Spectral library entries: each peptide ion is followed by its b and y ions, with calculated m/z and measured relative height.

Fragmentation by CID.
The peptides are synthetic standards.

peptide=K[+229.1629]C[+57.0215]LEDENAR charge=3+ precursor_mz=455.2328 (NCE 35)
175.119 12 y1
245.124 13 y4++
246.156 14 y2
259.652 19 b2++
302.638 15 y5++
316.194 58 b3++
360.199 20 y3
367.159 28 y6++
380.715 97 b4++
423.701 67 y7++
438.228 56 b5++
489.242 28 y4
502.750 24 b6++
503.717 7 y8++
518.296 86 b2
559.771 7 b7++
595.290 11 b8++
604.269 100 y5
631.380 20 b3
733.311 46 y6
760.422 4 b4
846.395 10 y7

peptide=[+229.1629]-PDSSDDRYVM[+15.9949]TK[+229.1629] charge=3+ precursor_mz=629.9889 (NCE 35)
362.217 1 y4++
376.276 7 y1
477.323 13 y2
501.738 100 b7++
583.270 29 b8++
616.314 2 b4
624.359 1 y3
632.804 8 b9++
706.322 10 b10++
723.427 3 y4
756.846 3 b11++
886.491 15 y5
1002.469 6 b7
1165.532 4 b8
1264.601 1 b9

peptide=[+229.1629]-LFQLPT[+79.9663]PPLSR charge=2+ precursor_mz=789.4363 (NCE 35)
343.254 2 b1
472.288 1 y4
490.323 4 b2
569.341 100 y5
618.381 6 b3
731.465 27 b4
750.355 3 y6
847.407 5 y7
960.491 1 y8
1009.532 3 b6
1235.618 2 y10

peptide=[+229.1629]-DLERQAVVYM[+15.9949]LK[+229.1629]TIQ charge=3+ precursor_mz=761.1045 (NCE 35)
521.298 67 b7++
571.328 100 y7++
587.324 33 b3
652.364 67 b9++
718.466 100 y4
725.882 100 b10++
743.425 33 b4
831.550 33 y5
961.053 33 b12++
969.058 33 y14++

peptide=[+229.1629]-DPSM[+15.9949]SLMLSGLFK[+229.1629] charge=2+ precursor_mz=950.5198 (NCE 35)
345.197 100 b1
376.276 50 y1
523.344 50 y2
693.450 50 y4
780.482 75 y5
893.566 50 y6
1007.474 25 b7
1024.606 50 y7
1120.558 25 b8
1224.722 25 y9
1555.843 50 y12

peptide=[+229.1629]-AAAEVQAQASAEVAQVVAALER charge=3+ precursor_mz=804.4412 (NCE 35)
304.162 13 y2
417.246 25 y3
443.282 4 b3
488.283 74 y4
559.320 58 y5
572.324 13 b4
628.354 2 y12++
658.388 49 y6
671.393 17 b5
757.457 21 y7
771.418 4 y15++
870.488 11 b7
885.515 34 y8
956.552 41 y9
998.547 100 b8
1055.621 34 y10
1056.058 9 y21++
1069.584 15 b9
1156.616 6 b10
1184.663 11 y11
1227.653 6 b11
1255.700 4 y12
1342.733 4 y13
1356.696 4 b12
1455.764 4 b13
1526.801 4 b14

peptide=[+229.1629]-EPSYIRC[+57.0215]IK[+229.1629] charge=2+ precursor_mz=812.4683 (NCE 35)
359.213 18 b1
376.276 7 y1
489.360 2 y2
568.292 2 b7++
624.834 6 b8++
633.366 100 y8++
649.390 5 y3
706.361 4 b4
805.492 2 y4
819.445 1 b5
918.576 2 y5
975.546 2 b6
1081.639 1 y6
1168.671 1 y7
1248.661 8 b8
1265.724 34 y8

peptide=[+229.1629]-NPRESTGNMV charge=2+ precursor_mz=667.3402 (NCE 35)
249.127 2 y2
344.213 30 b1
407.224 6 b5++
457.748 6 b6++
486.259 6 b7++
521.239 2 y5
543.281 53 b8++
597.367 8 b3
608.801 100 b9++
726.410 8 b4
813.442 2 b5
914.489 2 b6
971.511 4 b7
990.467 51 y9
1085.554 13 b8

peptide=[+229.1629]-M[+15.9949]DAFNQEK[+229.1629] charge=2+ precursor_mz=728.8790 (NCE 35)
374.214 3 y4++
376.276 34 y1
377.206 11 b1
492.233 55 b2
505.318 13 y2
563.270 11 b3
633.377 16 y3
710.338 29 b4
747.420 18 y4
824.381 8 b5
894.488 18 y5
952.440 8 b6
965.525 100 y6
1080.552 18 y7
1081.482 34 b7

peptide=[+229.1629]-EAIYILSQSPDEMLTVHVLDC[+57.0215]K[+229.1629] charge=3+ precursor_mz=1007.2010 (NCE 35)
359.213 8 b1
376.276 27 y1
430.250 13 b2
432.247 1 y5++
500.776 12 y6++
536.306 100 y2
543.334 29 b3
550.310 4 y7++
600.834 7 y8++
651.333 32 y3
657.376 11 y9++
706.397 48 b4
722.896 9 y10++
764.417 94 y4
787.418 16 y11++
819.481 88 b5
844.931 11 y12++
863.486 65 y5
893.457 38 y13++
932.565 81 b6
936.974 22 y14++
1000.545 7 y6
1019.597 20 b7
1044.519 21 y16++
1079.059 56 b17++
1099.613 36 y7
1101.061 25 y17++
1128.593 45 b18++
1147.656 31 b8
1157.603 19 y18++
1185.135 15 b19++
1200.661 38 y8
1234.688 61 b9
1239.135 12 y19++
1242.648 82 b20++
1295.677 9 y20++
1313.745 14 y9
1322.664 12 b21++
1331.195 5 y21++
1331.741 8 b10
1444.785 11 y10
1446.768 13 b11
1573.828 4 y11
1575.810 7 b12
1688.855 2 y12
1706.851 5 b13
1785.908 9 y13
1819.935 6 b14
1872.940 2 y14
1920.983 2 b15

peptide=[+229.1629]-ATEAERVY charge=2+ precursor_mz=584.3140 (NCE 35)
182.081 2 y1
281.150 3 y2
301.207 9 b1
402.255 6 b2
434.214 2 y7++
437.251 26 y3
444.243 100 b6++
493.777 36 b7++
531.298 37 b3
566.293 13 y4
602.335 18 b4
637.330 26 y5
731.377 33 b5
766.373 5 y6
867.421 15 y7

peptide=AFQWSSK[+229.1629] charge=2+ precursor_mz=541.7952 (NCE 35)
219.113 9 b2
347.171 39 b3
368.713 2 y4++
376.276 56 y1
432.742 74 y5++
463.308 90 y2
506.277 28 y6++
533.251 86 b4
550.340 83 y3
620.283 39 b5
707.315 19 b6
736.419 100 y4
864.478 4 y5

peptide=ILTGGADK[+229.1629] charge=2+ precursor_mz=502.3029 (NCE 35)
227.175 15 b2
310.184 6 y4++
328.223 16 b3
338.695 5 y5++
376.276 30 y1
385.245 5 b4
389.219 100 y6++
442.266 7 b5
445.761 22 y7++
491.303 51 y2
513.303 6 b6
562.340 14 y3
619.361 21 y4
628.330 11 b7
676.383 33 y5
777.430 42 y6